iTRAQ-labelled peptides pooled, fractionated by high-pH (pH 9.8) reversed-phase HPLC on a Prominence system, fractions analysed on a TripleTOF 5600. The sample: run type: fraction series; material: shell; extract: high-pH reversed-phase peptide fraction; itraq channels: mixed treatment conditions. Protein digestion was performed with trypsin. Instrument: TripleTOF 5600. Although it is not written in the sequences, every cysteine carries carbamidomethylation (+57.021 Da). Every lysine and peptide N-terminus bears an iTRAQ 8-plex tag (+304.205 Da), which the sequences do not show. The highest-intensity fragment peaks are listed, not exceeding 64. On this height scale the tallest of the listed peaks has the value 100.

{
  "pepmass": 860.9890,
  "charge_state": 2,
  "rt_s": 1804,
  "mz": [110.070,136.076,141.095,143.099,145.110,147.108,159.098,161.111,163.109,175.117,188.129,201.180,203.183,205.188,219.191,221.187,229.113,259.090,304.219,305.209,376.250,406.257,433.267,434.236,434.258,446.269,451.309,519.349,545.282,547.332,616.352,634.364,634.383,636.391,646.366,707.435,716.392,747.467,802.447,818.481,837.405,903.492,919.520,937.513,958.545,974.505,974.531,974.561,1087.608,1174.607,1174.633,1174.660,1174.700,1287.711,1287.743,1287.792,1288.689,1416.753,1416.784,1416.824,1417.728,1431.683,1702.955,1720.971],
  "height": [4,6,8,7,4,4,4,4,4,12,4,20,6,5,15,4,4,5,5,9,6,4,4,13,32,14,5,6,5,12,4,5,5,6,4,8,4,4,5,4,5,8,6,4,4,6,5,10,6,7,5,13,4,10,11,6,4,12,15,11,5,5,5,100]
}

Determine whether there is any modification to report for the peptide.
None.

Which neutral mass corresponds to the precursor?
It is 1719.963 Da, since (m/z − 1.00728) × 2 gives that value.

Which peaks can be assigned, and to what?
* 175.117 = y1 +R
* 446.269 = y4 +GTI
* 802.447 = y8
* 903.492 = y9 +T
* 974.531 = y10 +A
* 1087.608 = y11 +L
* 1174.633 = y12 +S
* 1287.711 = y13 +I
* 434.258 = b1 +E
* 547.332 = b2 +I
* 634.364 = b3 +S
* 747.467 = b4 +L
* 818.481 = b5 +A
* 919.520 = b6 +T
* 616.352 = b3-H2O
* 958.545 = b7-H2O
* 406.257 = a1
* 519.349 = a2
* 1720.971 = parent
* 305.209 = tag ion

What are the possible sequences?
EISLATGVAEGTIR
Estimated probability: 99%
Other contenders: none

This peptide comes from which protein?
TFIIB-type domain-containing protein (Ahy_A06g026804, A0A445CLT4), residues 269 to 282 (other genes whose proteins hold it: 1).

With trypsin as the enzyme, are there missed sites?
No.